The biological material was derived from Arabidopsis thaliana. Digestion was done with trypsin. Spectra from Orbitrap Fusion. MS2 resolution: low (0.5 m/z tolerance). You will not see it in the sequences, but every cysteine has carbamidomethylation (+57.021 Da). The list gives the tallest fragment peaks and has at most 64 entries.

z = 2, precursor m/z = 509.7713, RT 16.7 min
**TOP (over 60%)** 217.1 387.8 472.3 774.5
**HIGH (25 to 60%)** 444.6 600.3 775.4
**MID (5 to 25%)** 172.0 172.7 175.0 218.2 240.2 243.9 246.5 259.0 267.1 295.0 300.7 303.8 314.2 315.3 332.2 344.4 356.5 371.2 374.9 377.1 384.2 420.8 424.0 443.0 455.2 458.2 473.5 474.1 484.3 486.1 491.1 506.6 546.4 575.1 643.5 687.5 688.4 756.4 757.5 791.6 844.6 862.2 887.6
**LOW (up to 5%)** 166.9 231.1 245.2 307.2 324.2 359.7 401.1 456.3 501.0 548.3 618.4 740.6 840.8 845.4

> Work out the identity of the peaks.
y1 +R at 175.0; y4 +PAE at 472.3; y5 +K at 600.3; y5^2 at 300.7; y6 +S at 687.5; y6^2 at 344.4; y7 +S at 774.5; y7^2 at 387.8; y8 +L at 887.6; y8^2 at 444.6; b3 +MLS at 332.2; b8 at 844.6; y4-NH3 at 455.2; y7-H2O at 756.4; y7-NH3 at 757.5; b3-H2O at 314.2; a2 at 217.1; y4 iso1 at 473.5; y6 iso1 at 688.4; y7 iso1 at 775.4

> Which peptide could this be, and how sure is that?
MLSSKPAER
Probability correct: 0.99

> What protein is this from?
Calcium-dependent protein kinase 5 (CPK5, Q38871), residues 335 to 343; number of other genes with the same peptide: 2.